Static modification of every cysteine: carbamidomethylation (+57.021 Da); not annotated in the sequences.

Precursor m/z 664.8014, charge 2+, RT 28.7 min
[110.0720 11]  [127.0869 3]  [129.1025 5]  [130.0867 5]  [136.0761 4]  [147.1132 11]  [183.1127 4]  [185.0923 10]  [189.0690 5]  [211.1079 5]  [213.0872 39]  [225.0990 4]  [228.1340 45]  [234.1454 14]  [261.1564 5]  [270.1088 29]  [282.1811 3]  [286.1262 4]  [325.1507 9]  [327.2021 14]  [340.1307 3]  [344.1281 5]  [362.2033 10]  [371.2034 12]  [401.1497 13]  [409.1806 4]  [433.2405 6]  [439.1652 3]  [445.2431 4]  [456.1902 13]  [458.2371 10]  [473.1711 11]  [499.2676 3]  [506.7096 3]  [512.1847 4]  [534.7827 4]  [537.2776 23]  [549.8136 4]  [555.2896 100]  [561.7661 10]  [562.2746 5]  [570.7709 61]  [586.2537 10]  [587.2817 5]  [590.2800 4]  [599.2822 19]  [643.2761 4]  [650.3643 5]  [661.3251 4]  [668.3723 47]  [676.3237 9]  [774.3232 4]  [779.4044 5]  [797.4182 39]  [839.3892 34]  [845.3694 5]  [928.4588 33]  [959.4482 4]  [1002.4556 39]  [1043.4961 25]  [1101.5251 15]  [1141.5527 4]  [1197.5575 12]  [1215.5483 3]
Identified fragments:
110.0720: H immonium
129.1025: y1-H2O+
130.0867: y1-NH3+
147.1132: y1+
185.0923: PS internal
189.0690: b2+
213.0872: PD internal
225.0990: SH internal
234.1454: y2+
270.1088: GPD internal
286.1262: b3+
344.1281: PDM internal
371.2034: y3+
401.1497: b4+
409.1806: PSHS internal
458.2371: y4+
473.1711: PDME internal
537.2776: y5-H2O+
555.2896: y5+
561.7661: y10-H2O++
570.7709: y10++
586.2537: PDMEL internal
590.2800: y11-H2O++
599.2822: y11++
650.3643: y6-H2O+
668.3723: y6+
774.3232: b7+
779.4044: y7-H2O+
797.4182: y7+
928.4588: y8+
1043.4961: y9+
1197.5575: y11+
Peptide: MGPDMELPSHSK
Confidence: firm, 99%
Theoretical neutral mass: 1327.5901 Da
Precursor mass error: -1.4 ppm
Share of listed intensity explained: 68%
Cleavages seen: 11 of 11
From protein: Hypermethylated in cancer 2 protein (HIC2, Q96JB3)
Location: 19-30
Protein's organism: Homo sapiens
Observed mass: 1327.588 Da
Residues the ladder does not order: none

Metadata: Organism: Homo sapiens. Fragmentation used: HCD.